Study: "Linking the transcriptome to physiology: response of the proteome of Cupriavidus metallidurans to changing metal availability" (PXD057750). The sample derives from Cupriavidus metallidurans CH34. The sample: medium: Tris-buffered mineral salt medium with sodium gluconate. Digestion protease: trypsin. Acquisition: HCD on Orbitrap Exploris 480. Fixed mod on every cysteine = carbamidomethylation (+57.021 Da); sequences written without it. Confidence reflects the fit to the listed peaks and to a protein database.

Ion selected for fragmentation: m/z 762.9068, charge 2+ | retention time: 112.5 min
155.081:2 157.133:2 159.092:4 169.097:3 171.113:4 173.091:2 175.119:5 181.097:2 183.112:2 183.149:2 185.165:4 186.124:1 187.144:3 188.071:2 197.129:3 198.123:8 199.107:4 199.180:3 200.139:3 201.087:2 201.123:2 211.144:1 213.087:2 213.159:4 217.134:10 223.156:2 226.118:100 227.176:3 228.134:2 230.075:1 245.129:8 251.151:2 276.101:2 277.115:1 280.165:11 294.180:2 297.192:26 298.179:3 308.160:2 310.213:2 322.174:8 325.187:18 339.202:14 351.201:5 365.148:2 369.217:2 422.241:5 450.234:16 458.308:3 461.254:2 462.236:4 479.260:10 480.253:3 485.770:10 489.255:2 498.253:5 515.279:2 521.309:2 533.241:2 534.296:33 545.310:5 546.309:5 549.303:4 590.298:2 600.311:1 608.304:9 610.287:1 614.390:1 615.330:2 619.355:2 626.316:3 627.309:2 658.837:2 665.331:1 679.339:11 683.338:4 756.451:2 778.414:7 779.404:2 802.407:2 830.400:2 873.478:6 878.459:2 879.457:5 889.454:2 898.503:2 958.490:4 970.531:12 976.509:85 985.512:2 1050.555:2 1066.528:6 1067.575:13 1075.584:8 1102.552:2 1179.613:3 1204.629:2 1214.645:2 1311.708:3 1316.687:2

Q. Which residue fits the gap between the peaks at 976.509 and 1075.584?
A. Peak-to-peak difference 99.075; matches valine (V), residue mass 99.068.

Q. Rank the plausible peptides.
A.
#1 (pyro)-QLPQVPTVAEQGFK [0.99]

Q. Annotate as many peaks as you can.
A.
- a2, 197.129
- y2, 294.180
- b3, 322.174
- internal-PQV, 325.187
- internal-LPQ, 339.202
- y3, 351.201
- a4, 422.241
- b4, 450.234
- y4-H2O, 461.254
- y4-NH3, 462.236
- y4, 479.260
- internal-PTVAE, 498.253
- a5, 521.309
- b5, 549.303
- y5-H2O, 590.298
- y5, 608.304
- internal-PTVAEQ, 626.316
- y6, 679.339
- y7, 778.414
- y8, 879.457
- y9-H2O, 958.490
- y9, 976.509
- y10, 1075.584